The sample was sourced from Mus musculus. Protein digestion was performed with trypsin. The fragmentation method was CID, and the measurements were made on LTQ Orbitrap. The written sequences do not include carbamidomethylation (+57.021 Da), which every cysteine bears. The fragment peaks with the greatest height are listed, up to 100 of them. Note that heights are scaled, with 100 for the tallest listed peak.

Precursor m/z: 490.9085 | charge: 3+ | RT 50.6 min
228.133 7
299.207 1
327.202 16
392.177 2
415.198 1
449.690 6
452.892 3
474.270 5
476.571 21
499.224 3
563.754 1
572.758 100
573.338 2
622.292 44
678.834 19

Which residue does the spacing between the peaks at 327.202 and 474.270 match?
The spacing of 147.068 matches phenylalanine (F), whose residue mass is 147.068.

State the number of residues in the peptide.
Residues: 12.

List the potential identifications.
(carb)-ALVFVDNHDNQR
Conf.: highly likely

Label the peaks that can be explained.
392.177: y6++
449.690: y7++
499.224: y8++
572.758: y9++
622.292: y10++
415.198: y10+++
678.834: y11++
452.892: y11+++
228.133: b2
327.202: b3
474.270: b4
573.338: b5
563.754: y9-H2O++
299.207: a3